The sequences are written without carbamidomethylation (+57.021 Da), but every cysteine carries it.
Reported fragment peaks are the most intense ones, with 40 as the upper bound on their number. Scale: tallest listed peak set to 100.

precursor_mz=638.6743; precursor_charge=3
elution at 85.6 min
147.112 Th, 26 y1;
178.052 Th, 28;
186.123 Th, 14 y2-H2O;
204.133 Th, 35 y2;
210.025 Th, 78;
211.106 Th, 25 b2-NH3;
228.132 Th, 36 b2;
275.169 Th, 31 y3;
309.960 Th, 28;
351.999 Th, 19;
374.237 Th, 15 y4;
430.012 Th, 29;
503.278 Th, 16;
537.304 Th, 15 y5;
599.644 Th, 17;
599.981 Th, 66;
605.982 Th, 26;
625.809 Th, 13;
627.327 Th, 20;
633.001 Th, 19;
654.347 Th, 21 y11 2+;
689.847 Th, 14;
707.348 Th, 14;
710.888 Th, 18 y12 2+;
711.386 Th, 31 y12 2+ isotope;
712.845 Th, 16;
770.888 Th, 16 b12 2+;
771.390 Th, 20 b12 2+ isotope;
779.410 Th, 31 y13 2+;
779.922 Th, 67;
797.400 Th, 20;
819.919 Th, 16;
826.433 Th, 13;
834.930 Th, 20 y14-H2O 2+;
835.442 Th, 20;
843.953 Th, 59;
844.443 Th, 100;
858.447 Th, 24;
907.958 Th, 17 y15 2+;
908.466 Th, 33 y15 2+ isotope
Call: VQEHIERELDKYVAGK
Confidence in the match: 0.99
Other candidates: none in contention
Modified residues: none; Elemental formula: C84H136N24O27; Calculated mass: 1913.0007 Da; Precursor error: +0.2 ppm; Explained intensity: 36%; Cleavages seen: 10 of 15; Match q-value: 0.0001; Precursor neutral mass: 1913.001 Da; Order not shown by the fragments: E6-K11

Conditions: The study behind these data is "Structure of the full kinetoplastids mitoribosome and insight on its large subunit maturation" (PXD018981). Organisms in this study: Leishmania tarentolae and Trypanosoma cruzi cruzi. Protein digestion was performed with trypsin. The instrument used was Q Exactive.